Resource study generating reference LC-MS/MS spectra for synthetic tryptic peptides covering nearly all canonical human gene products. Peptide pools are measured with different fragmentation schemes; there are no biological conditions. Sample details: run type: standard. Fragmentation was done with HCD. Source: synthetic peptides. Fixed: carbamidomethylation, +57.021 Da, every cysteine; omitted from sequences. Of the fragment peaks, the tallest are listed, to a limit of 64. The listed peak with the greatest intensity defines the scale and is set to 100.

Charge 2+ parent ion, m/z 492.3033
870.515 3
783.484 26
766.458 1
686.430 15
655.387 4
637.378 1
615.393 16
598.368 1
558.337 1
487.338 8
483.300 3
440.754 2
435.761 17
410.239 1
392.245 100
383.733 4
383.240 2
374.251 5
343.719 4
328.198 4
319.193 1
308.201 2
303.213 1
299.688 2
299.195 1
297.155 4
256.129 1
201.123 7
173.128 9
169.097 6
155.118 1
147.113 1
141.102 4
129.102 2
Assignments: 147.113 -> y(1) +K, 303.213 -> y(2) +R, 374.251 -> y(3) +A, 487.338 -> y(4) +L, 615.393 -> y(5) +Q, 308.201 -> y(5) 2+, 686.430 -> y(6) +A, 343.719 -> y(6) 2+, 783.484 -> y(7) +P, 392.245 -> y(7) 2+, 870.515 -> y(8) +S, 435.761 -> y(8) 2+, 201.123 -> b(2) +LS, 129.102 -> y(1)-H2O, 598.368 -> y(5)-NH3, 299.688 -> y(5)-NH3 2+, 766.458 -> y(7)-NH3, 383.733 -> y(7)-NH3 2+, 173.128 -> a(2), 483.300 -> parent-H2O 2+, 141.102 -> int(PA-CO), 169.097 -> int(PA), 256.129 -> int(SPA), 297.155 -> int(PAQ), 410.239 -> int(PAQL), 637.378 -> int(PAQLAR)
Top hit: LSPAQLARK
Confidence: near certain
Molecular formula: C43H78N14O12
Intensity explained: 94%
Cleavages seen: 8 of 8
Precursor neutral mass: 982.592 Da
Residues whose order the peaks leave open: none